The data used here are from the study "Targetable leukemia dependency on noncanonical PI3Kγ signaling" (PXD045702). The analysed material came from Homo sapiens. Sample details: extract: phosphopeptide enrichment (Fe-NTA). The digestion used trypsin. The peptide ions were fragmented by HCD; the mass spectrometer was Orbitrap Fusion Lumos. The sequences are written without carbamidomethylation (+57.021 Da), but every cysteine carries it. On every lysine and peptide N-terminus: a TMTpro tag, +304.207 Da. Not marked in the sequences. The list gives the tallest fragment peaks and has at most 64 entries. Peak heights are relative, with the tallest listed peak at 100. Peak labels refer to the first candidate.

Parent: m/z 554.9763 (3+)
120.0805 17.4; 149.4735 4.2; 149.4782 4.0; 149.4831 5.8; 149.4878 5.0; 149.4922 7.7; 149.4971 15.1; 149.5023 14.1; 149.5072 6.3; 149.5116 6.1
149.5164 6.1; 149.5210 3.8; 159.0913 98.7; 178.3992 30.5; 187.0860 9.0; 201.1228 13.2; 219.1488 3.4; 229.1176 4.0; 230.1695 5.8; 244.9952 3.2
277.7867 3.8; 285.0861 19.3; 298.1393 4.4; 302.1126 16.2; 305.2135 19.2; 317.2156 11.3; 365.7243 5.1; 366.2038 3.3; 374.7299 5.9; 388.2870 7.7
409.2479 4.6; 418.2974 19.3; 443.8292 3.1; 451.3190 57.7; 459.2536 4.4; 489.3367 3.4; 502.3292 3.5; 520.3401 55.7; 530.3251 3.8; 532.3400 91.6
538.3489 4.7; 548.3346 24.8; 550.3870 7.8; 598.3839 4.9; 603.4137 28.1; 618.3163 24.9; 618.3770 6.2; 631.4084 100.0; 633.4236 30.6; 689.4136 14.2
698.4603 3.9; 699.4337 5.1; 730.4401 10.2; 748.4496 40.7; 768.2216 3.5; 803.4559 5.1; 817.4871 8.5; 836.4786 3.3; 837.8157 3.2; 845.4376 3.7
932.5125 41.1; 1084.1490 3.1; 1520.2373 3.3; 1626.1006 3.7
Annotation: y1 +K (451.3190); y2 +S[Phospho] (618.3163); y3(2+) +L (366.2038); b1 +L (418.2974); b2 +N (532.3400); b3 +V (631.4084); b4 +W (817.4871); b5 +D (932.5125); y2-H3PO4 (520.3401); y3-H3PO4 (633.4236); y3-H3PO4(2+) (317.2156); y4-H3PO4 (748.4496); y4-H3PO4(2+) (374.7299); a3 (603.4137); int. DL-CO (201.1228); int. DL (229.1176); int. WD (302.1126); immonium W (159.0913); tag ion (305.2135)
Proposed sequence: LNVWDLS[Phospho]K
Reliability: very strong
Calculated mass: 1661.9039 Da | Precursor mass error: +1.9 ppm | Backbone bonds with an ion: 7 of 7 | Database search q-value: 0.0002 | Observed mass: 1661.907 Da | Order taken from the database: none